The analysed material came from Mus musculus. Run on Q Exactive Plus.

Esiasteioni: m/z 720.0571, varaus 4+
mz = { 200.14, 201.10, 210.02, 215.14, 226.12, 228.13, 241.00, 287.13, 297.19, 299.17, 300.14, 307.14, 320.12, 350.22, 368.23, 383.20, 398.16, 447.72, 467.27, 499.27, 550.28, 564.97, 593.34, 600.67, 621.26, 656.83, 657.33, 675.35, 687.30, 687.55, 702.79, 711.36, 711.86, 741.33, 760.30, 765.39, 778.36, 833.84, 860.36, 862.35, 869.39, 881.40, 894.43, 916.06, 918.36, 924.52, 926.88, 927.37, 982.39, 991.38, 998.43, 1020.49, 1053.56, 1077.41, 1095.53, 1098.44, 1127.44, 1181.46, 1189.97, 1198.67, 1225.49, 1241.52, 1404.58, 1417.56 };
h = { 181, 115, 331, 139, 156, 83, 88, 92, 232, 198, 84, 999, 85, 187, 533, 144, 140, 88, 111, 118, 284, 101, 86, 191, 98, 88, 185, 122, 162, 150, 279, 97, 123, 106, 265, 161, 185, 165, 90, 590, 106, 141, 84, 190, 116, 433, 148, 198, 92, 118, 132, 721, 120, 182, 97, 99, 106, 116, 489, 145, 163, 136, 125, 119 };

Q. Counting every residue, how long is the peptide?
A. Peptide length = 24 residues.

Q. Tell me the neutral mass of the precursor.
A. 2876.199 Da, obtained as 4 × (m/z − 1.00728).

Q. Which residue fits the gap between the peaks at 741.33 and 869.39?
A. The residue mass of glutamine (Q) is 128.06, which matches the gap of 128.06.

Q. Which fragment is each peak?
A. int. AK (200.14), a2 (201.10), int. PQ (226.12), int. PAK (297.19), b3 (300.14), y2 (307.14), int. GFD (320.12), int. PAKA (368.23), int. PQGD (398.16), b5 (499.27), int. PAKAPQ (593.34), y9 2+ (621.26), y23 4+ (687.30), y23 4+ iso1 (687.55), y10 2+ (702.79), y5 (741.33), y11 2+ (760.30), y12 2+ (833.84), y13 2+ (862.35), y6 (869.39), y23 3+ (916.06), y14-NH3 2+ (918.36), y14 2+ (926.88), y14 2+ iso1 (927.37), y15-H2O 2+ (982.39), y15 2+ (991.38), y7 (998.43), y17 2+ (1077.41), y19-NH3 2+ (1181.46), y19 2+ (1189.97), y20 2+ (1225.49), y9 (1241.52), y10 (1404.58)

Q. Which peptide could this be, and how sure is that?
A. MPAKAPQGDEEGFDYNEEQRYDC(cam)K - confident